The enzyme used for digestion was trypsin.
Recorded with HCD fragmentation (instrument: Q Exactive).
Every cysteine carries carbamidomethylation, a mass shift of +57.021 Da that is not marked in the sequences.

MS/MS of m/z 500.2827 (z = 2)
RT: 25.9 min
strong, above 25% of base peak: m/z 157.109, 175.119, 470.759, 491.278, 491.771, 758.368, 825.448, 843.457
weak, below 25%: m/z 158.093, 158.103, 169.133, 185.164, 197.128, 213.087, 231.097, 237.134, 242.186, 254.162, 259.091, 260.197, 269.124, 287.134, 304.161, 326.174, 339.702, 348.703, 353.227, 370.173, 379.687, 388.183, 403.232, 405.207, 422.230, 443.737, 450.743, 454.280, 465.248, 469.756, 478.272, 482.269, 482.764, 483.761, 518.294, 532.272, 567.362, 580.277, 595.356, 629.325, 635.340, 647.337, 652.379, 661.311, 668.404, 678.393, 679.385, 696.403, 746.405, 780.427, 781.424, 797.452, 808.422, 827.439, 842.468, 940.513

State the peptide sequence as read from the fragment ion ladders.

Since the precursor at m/z 500.2827 has charge 2+, its neutral mass is 998.551 Da.

y series, reading in from the C-terminus, initial value water plus a proton (19.018):
y1 175.119: +156.101 = R
y2 304.161: +129.042 = E
y3 405.207: +101.046 = T
y4 518.294: +113.087 = L/I
y5 647.337: +129.043 = E
y6 746.405: +99.068 = V
y7 843.457: +97.052 = P
Difference between MH+ and the last y ion: 156.10 = R

The b series goes from the N-terminus, and its starting value is a proton (1.007):
b2 254.162: +253.155 = possibly P + R
b3 353.227: +99.065 = V
b4 482.269: +129.042 = E
b5 595.356: +113.087 = L/I
b6 696.403: +101.047 = T
b7 825.448: +129.045 = E
Going from the last b ion to the whole peptide (MH+ minus water): 156.10 = R

The matched peptide is RPVEITER, calculated mass 998.551 Da. These steps cannot tell L from I.

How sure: near certain
Ion assignments: {"157.109": "y1-H2O", "158.093": "y1-NH3", "169.133": "int(PV-CO)", "175.119": "y1", "197.128": "int(PV)", "213.087": "int(TE-H2O)", "231.097": "int(TE)", "237.134": "b2-NH3", "254.162": "b2", "287.134": "y2-NH3", "304.161": "y2", "339.702": "b6-H2O²⁺", "348.703": "b6²⁺", "353.227": "b3", "388.183": "y3-NH3", "405.207": "y3", "422.230": "y7²⁺", "454.280": "a4", "465.248": "b4-NH3", "482.269": "b4", "491.278": "prec-H2O²⁺", "491.771": "prec-NH3²⁺", "518.294": "y4", "567.362": "a5", "595.356": "b5", "629.325": "y5-H2O", "647.337": "y5", "668.404": "a6", "678.393": "b6-H2O", "679.385": "b6-NH3", "696.403": "b6", "746.405": "y6", "797.452": "a7", "808.422": "b7-NH3", "825.448": "b7", "843.457": "y7"}
Probable second peptide in the scan: IKPEEVER/2 at m/z 500.28, with b2 242.186, y3 403.232, y4 532.272, y5 661.311, y6 758.368